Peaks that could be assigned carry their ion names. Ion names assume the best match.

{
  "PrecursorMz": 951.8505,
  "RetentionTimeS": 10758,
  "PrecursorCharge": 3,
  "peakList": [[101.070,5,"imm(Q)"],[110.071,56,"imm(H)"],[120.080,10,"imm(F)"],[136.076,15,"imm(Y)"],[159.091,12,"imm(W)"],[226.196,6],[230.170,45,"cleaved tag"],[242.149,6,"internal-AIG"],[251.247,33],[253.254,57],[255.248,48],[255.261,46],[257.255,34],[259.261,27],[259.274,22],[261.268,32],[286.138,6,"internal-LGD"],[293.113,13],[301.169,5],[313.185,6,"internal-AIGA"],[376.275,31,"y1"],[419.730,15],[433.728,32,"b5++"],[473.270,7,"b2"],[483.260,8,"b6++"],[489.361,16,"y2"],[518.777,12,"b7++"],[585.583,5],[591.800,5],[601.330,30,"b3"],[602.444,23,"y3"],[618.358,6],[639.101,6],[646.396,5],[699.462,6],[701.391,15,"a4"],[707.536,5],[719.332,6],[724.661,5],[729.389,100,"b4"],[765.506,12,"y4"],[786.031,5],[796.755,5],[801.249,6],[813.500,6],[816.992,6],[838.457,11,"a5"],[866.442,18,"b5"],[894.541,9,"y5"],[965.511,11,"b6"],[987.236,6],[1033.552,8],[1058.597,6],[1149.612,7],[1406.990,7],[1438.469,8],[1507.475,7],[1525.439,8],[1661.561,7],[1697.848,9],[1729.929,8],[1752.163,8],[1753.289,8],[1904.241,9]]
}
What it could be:
1. (+229.16)-WGQQHVAIGALGDSFYEYLIK(+229.16) (high)
PTMs: a TMT 6/10/11-plex tag on the N-terminus and a TMT 6/10/11-plex tag on K21 | Molecular formula: C129[13C]8H203N29[15N]2O35 | Theoretical neutral mass: 2852.5267 Da | Mass error: +1.0 ppm | Explained intensity: 49% | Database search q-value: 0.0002 | Protein match: alpha-1,2-Mannosidase (MGAL_10B067282, A0A8B6CP29) | Protein's organism: Mytilus galloprovincialis | Residues the ladder does not order: W1-G2, I8-Y16

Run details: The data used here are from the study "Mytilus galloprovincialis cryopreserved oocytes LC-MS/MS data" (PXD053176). The sample analysed here came from Mytilus galloprovincialis. Experimental condition: material: oocytes; multiplexed conditions: seawater control, DMSO 1.5 M, ethylene glycol 1.5 M, each cryoprotectant with flash freezing or monitored slow freezing; fraction: 7. Enzyme used for proteolysis: trypsin. Data acquired on LTQ Orbitrap Elite.